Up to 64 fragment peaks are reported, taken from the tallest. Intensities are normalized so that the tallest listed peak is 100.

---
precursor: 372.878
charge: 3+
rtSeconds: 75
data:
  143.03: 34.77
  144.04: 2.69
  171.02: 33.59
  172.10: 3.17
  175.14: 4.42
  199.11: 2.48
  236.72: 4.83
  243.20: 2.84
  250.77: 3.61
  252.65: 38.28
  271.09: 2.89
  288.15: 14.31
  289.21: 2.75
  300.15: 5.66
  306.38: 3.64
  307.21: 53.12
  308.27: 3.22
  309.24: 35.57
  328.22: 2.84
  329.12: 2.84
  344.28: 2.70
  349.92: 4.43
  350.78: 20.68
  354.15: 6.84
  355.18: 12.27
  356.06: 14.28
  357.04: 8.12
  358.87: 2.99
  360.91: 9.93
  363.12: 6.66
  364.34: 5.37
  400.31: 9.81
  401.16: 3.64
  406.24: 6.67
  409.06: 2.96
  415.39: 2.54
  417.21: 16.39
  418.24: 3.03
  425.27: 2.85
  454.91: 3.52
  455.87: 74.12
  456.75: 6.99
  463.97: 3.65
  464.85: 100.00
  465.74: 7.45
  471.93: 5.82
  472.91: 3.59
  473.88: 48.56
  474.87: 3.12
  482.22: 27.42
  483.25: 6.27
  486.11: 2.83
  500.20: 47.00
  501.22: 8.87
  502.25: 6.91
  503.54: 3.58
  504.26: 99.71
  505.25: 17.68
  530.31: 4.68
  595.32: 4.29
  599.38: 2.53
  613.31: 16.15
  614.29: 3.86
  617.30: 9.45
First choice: GIETVLSELR [very strong, 99%]
Modified residues: none | Matched intensity: 61% | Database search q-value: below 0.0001 | Stretches of unproven order: T4-V5
Identified fragments: 175.14 is y1, 288.15 is y2, 417.21 is y3, 504.26 is y4, 252.65 is y4^2, 617.30 is y5, 309.24 is y5^2, 473.88 is y8^2, 530.31 is y9^2, 171.02 is b2, 300.15 is b3, 500.20 is b5, 613.31 is b6, 307.21 is b6^2, 350.78 is b7^2, 482.22 is b5-H2O, 143.03 is a2, 400.31 is y7-H2O^2 or y3-NH3, 418.24 is y3 isotope, 483.25 is b5-H2O isotope, 501.22 is b5 isotope, 505.25 is y4 isotope, 614.29 is b6 isotope

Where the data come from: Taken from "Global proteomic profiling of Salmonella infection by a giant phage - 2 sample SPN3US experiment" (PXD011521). The study profiles the proteome of Salmonella enterica serovar Typhimurium cells infected with the giant phage SPN3US. It compares them with an uninfected culture at 20 minutes post infection. Each sample's gel lane was cut into six slices that were analysed separately. Digestion was done with trypsin. Source instrument: LTQ Orbitrap Velos. Fragment tolerance: 0.5 m/z.